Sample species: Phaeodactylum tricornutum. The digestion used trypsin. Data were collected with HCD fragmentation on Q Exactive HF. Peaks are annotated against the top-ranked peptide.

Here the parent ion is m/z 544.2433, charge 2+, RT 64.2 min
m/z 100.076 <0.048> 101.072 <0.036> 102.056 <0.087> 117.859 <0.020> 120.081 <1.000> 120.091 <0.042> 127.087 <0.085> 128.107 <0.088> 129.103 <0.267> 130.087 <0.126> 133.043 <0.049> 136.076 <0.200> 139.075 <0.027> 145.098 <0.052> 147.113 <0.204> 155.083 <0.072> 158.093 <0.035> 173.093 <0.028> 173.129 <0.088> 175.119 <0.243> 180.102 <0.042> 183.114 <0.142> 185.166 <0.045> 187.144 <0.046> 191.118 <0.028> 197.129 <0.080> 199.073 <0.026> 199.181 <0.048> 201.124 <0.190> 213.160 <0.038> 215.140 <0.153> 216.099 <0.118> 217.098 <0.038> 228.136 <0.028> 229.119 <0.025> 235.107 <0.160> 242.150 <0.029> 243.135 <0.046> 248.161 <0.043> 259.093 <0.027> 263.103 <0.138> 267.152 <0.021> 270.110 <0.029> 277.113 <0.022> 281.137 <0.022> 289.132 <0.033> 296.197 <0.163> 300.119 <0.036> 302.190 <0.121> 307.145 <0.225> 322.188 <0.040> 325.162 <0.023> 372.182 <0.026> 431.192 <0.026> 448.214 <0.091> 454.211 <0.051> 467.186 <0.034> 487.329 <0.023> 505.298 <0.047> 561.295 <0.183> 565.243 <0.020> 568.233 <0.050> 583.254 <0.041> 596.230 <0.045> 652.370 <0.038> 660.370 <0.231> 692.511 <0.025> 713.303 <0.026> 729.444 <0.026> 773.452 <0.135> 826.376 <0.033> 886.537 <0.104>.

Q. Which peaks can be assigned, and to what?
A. 147.113 y(1); 307.145 y(2); 454.211 y(3); 583.254 y(4); 263.103 b(2); 129.103 y(1)-18; 130.087 y(1)-17; 289.132 y(2)-18; 565.243 y(4)-18; 235.107 a(2); 102.056 Imm-E; 120.081 Imm-F; 133.043 Imm-C(cam)

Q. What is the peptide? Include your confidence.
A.
1. FDLEEFC[Carbamidomethyl]K, probability 0.98

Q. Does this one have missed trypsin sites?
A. Missed cleavages: none.

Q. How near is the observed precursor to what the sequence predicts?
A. From the calculated m/z, 544.2419, an error of +2.6 ppm follows.

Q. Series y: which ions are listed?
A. y1, y2, y3 and y4.